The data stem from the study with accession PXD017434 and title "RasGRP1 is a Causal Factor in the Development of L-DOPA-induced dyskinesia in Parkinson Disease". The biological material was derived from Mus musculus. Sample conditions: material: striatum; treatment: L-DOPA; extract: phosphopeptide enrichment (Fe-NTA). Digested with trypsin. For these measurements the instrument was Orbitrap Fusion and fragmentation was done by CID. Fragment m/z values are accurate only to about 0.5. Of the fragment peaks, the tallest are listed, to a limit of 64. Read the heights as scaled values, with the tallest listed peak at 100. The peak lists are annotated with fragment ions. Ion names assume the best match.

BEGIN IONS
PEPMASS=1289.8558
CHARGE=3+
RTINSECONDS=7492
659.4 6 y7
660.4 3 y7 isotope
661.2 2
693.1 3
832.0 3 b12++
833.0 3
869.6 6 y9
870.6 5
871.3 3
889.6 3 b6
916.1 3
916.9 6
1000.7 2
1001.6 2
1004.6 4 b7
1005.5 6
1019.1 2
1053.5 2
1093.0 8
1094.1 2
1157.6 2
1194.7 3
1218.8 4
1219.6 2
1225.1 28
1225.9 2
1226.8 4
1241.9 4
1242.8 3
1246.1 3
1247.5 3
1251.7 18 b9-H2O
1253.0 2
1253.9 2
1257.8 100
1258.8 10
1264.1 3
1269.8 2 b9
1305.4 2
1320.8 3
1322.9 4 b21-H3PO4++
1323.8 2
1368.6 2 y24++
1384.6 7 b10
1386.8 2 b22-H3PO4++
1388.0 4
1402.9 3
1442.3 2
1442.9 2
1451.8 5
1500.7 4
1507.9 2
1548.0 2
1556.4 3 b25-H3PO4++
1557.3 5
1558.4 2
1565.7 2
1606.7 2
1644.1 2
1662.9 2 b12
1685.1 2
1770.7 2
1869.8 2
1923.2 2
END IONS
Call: [+229.1629]-SQSELDDQHDYDS[+79.9663]VASDEDT[+79.9663]DQEPLPSAGATR
P(correct): 50%
Competing matches: [+229.1629]-SQSELDDQHDYDS[+79.9663]VAS[+79.9663]DEDTDQEPLPSAGATR (30%); [+229.1629]-SQSELDDQHDYDSVAS[+79.9663]DEDT[+79.9663]DQEPLPSAGATR (5%); another sequence or form (15%)
The peaks do not settle the modification site.
Species: Mus musculus